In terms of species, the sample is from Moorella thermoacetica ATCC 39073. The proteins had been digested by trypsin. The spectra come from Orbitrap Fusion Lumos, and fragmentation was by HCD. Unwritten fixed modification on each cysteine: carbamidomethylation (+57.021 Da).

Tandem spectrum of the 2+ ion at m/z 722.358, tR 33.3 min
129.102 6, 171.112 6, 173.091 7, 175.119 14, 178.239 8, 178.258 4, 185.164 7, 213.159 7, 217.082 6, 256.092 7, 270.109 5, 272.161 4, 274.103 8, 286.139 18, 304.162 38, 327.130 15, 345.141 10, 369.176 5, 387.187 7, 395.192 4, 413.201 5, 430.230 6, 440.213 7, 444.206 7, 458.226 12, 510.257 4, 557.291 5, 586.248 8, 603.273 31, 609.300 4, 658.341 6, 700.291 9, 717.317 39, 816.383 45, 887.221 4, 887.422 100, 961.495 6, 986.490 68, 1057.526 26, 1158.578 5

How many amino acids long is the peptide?
Length: 14 residues.

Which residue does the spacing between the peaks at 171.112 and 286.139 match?
It works out to 115.027, which fits aspartate (D) (residue mass 115.027).

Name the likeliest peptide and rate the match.
LGDTAVAVNPSDER
P(correct): 0.99
Other possibilities: none

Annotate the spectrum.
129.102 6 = n/a, 171.112 6 = b2, 173.091 7 = internal TA, 175.119 14 = y1, 178.239 8 = n/a, 178.258 4 = n/a, 185.164 7 = n/a, 213.159 7 = n/a, 217.082 6 = internal DT, 256.092 7 = internal GDT-H2O, 270.109 5 = n/a, 272.161 4 = internal TAV, 274.103 8 = internal GDT, 286.139 18 = b3, 304.162 38 = y2, 327.130 15 = n/a, 345.141 10 = internal GDTA, 369.176 5 = b4-H2O, 387.187 7 = b4, 395.192 4 = n/a, 413.201 5 = n/a, 430.230 6 = a5, 440.213 7 = b5-H2O, 444.206 7 = n/a, 458.226 12 = b5, 510.257 4 = n/a, 557.291 5 = b6, 586.248 8 = y5-NH3, 603.273 31 = y5, 609.300 4 = n/a, 658.341 6 = n/a, 700.291 9 = y6-NH3, 717.317 39 = y6, 816.383 45 = y7, 887.221 4 = n/a, 887.422 100 = y8, 961.495 6 = n/a, 986.490 68 = y9, 1057.526 26 = y10, 1158.578 5 = y11

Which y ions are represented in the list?
y1, y2, y5, y6, y7, y8, y9, y10 and y11.

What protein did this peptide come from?
Valine--tRNA ligase (valS, Q2RL27), residues 225 to 238 (other genes whose proteins hold it: 1).

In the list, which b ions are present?
b2, b3, b4, b5 and b6.